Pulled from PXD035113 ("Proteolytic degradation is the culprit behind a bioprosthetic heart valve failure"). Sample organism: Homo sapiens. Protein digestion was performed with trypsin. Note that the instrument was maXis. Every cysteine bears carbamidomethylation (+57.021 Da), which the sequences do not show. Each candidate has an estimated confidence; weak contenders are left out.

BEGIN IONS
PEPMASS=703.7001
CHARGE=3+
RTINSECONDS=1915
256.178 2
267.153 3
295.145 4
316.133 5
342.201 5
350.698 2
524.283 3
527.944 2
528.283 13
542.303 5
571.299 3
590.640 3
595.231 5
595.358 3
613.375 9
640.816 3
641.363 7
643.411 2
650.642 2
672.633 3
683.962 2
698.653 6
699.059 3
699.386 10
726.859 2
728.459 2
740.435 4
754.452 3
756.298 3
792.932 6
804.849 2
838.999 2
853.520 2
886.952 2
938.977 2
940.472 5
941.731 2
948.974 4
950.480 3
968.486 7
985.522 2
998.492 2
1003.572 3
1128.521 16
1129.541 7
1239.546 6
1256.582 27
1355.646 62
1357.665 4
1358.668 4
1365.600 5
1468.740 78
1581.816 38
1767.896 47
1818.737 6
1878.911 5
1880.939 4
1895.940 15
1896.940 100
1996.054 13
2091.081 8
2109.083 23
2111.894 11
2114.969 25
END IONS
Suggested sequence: LVEWIIVQCGPDVGRPDR - 0.99
PTMs: only the fixed ones
Elemental formula: C93H149N27O27S
Theoretical neutral mass: 2108.0837 Da
Precursor error: -2.5 ppm
Bonds covered: 10 of 17
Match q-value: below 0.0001
Protein match: Transgelin (TAGLN, Q01995)
Organism: Homo sapiens
Measured neutral mass: 2108.078 Da
Peak assignments:
* 342.201 = b3
* 528.283 = b4
* 613.375 = a5
* 641.363 = b5
* 699.386 = y6
* 754.452 = b6
* 853.520 = b7
* 940.472 = y16-NH3++
* 948.974 = y16++
* 950.480 = y9-H2O
* 968.486 = y9
* 998.492 = y17++
* 1128.521 = y10
* 1239.546 = y11-NH3
* 1256.582 = y11
* 1355.646 = y12
* 1468.740 = y13
* 1581.816 = y14
* 1767.896 = y15
* 1878.911 = y16-H2O
* 1896.940 = y16
* 2109.083 = precursor